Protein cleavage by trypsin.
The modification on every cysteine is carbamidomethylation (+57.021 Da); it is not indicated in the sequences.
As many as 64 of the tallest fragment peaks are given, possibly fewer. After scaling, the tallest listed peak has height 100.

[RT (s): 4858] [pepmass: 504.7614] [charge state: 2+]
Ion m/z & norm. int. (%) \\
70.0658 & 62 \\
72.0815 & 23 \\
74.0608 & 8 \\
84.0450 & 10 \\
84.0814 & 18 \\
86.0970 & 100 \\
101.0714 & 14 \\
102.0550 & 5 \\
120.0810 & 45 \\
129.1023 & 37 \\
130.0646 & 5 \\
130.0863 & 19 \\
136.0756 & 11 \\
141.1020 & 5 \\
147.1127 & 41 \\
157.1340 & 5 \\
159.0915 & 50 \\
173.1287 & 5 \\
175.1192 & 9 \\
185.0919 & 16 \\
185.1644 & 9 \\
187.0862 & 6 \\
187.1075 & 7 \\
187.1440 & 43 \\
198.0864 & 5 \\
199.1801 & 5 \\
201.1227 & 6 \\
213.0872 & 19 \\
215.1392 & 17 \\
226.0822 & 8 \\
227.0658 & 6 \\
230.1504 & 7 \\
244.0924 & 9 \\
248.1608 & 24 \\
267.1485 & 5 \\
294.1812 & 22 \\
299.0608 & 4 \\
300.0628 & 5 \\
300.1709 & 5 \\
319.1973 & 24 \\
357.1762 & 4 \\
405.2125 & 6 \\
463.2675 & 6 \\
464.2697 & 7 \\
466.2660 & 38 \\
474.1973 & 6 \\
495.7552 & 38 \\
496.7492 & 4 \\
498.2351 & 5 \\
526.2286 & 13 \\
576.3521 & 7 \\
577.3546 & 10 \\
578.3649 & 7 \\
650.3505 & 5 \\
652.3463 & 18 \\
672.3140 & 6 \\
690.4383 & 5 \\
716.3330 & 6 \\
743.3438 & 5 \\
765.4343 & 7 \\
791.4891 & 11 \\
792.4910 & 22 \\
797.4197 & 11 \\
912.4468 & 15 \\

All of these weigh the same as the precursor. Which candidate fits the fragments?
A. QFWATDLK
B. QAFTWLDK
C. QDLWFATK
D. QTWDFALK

Option C, QDLWFATK.

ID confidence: 99%
Peaks accounted for: Imm-T at 74.0608, Imm-Q-NH3 at 84.0450, Imm-K-NH3 at 84.0814, Imm-L/I at 86.0970, a1 at 101.0714, Imm-F at 120.0810, y1-H2O at 129.1023, y1-NH3 at 130.0863, y1 at 147.1127, Imm-W at 159.0915, b2-H2O at 226.0822, b2-NH3 at 227.0658, y2-H2O at 230.1504, b2 at 244.0924, y2 at 248.1608, LW internal at 300.1709, y3 at 319.1973, b3 at 357.1762, y4 at 466.2660, parent-H2O²⁺ at 495.7552, b4-NH3 at 526.2286, y5 at 652.3463, b5-H2O at 672.3140, b6-H2O at 743.3438, y6 at 765.4343